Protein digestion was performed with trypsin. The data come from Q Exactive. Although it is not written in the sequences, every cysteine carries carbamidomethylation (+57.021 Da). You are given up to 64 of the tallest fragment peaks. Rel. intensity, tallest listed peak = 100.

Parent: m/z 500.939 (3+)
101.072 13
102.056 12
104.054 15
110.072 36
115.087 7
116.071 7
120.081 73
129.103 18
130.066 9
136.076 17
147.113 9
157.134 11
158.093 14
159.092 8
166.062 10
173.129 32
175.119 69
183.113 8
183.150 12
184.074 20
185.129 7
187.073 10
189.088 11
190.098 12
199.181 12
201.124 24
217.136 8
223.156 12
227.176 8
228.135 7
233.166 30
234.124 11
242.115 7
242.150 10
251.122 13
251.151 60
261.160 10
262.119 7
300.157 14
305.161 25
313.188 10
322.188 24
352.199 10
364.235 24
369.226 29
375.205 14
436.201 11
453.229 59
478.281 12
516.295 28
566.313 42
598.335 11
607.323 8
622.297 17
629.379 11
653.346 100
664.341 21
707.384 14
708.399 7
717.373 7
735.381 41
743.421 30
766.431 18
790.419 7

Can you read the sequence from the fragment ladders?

Precursor at m/z 500.939 and 3+, hence neutral mass 1499.795 Da.

y ladder, read from the C-terminal end, beginning with water plus a proton (19.018):
y1 175.119: +156.101 = R
y2 322.188: +147.069 = F
y3 453.229: +131.041 = M
y4 566.313: +113.084 = L/I
y5 653.346: +87.033 = S
y6 766.431: +113.085 = L/I
Subtract the last y ion from the whole peptide (MH+): 734.37 = a gap (residues unknown)

For the b series, read from the N-terminus and start from a proton (1.007):
b2 251.151: +250.144 = perhaps H + L/I (order unknown)
b3 364.235: +113.084 = L/I
b4 478.281: +114.046 = N
b5 607.323: +129.042 = E
b6 664.341: +57.018 = G
b7 735.381: +71.040 = A

What the steps support is (250.144 Da)LNEGALSLMFR; they leave the rest open. Read L as L or I.

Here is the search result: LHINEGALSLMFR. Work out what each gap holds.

250.144 Da is LH, whose residues add up to 250.143.
The peptide's calculated mass is 1499.792 Da.

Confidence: 99%
Annotated peaks: 102.06 imm. E; 104.05 imm. M; 110.07 imm. H; 120.08 imm. F; 157.13 internal-AL-CO; 158.09 y(1)-NH3; 173.13 internal-LS-CO; 175.12 y(1); 183.11 internal-LS-H2O; 185.13 internal-AL; 187.07 internal-EG; 201.12 internal-LS; 223.16 a(2); 228.14 internal-IN; 242.15 internal-GAL; 251.15 b(2); 305.16 y(2)-NH3; 322.19 y(2); 364.24 b(3); 375.21 y(6)-NH3^2; 436.20 y(3)-NH3; 453.23 y(3); 478.28 b(4); 566.31 y(4); 607.32 b(5); 653.35 y(5); 664.34 b(6); 707.38 a(7); 717.37 b(7)-H2O; 735.38 b(7); 766.43 y(6)